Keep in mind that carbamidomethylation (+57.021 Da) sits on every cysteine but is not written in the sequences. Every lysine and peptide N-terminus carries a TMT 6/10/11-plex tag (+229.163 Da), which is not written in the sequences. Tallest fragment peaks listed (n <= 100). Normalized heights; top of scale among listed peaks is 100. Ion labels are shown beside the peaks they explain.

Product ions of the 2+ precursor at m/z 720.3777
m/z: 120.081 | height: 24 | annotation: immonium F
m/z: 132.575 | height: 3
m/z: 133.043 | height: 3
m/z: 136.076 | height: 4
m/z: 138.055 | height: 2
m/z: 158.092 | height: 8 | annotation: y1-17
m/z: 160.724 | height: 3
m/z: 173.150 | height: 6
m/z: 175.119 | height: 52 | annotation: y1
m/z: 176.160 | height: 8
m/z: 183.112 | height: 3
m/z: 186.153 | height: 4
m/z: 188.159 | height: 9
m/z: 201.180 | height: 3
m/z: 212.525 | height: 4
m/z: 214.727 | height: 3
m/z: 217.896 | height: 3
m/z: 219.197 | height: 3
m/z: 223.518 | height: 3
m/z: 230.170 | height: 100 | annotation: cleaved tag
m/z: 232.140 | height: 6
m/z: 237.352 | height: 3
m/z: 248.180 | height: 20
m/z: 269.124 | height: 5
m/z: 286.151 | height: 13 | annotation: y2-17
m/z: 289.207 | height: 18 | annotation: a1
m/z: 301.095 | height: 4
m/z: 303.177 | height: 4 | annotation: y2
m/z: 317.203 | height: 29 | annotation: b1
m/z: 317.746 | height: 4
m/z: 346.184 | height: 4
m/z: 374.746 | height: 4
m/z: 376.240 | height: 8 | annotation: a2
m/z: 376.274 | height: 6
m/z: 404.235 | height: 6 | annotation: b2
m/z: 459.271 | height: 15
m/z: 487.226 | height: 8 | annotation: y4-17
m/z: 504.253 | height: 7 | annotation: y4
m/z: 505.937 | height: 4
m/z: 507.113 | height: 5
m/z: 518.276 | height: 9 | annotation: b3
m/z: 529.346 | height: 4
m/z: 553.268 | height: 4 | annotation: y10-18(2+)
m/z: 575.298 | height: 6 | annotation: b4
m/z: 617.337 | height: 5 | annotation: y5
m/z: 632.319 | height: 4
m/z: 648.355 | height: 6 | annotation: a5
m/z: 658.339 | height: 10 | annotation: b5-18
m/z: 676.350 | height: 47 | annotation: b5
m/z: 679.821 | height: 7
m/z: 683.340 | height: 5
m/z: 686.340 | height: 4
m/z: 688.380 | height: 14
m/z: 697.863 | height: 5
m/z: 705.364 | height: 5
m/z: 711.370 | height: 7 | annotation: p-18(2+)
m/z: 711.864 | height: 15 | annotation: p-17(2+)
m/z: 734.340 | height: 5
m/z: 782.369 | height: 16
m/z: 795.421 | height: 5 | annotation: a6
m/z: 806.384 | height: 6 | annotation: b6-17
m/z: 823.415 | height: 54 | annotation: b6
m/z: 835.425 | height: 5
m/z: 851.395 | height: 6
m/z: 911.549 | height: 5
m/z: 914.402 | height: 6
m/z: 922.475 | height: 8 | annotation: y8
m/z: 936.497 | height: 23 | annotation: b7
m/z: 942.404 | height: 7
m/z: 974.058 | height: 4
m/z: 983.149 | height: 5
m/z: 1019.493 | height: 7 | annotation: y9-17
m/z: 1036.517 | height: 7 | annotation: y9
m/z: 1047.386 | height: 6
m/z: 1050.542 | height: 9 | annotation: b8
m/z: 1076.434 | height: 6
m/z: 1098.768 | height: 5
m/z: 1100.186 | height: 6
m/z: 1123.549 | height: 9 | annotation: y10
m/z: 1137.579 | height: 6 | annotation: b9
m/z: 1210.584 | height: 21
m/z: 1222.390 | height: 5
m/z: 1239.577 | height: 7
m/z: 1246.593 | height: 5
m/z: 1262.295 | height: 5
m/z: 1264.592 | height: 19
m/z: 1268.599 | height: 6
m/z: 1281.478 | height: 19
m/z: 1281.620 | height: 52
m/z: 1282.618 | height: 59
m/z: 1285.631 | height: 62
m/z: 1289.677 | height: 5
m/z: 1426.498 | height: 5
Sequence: SSNGTFINSQR
Conf.: confident
Other possibilities: none found
Molecular formula: C57[13C]4H99N18[15N]O21
Calculated monoisotopic mass: 1438.7367 Da
Precursor error: +2.8 ppm
Share of listed intensity explained: 49%
Organism: Homo sapiens
Observed mass: 1438.741 Da
Order taken from the database: none

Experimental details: Sample source (organism): Homo sapiens. Recorded for this sample: material: lung tissue; clinical group: never-smoker lung adenocarcinoma without EGFR or ALK alteration; extract: tryptic peptides, high-pH reversed-phase fraction, global proteome; fraction: 12. Protease: trypsin. Spectra were recorded on Q Exactive using HCD fragmentation.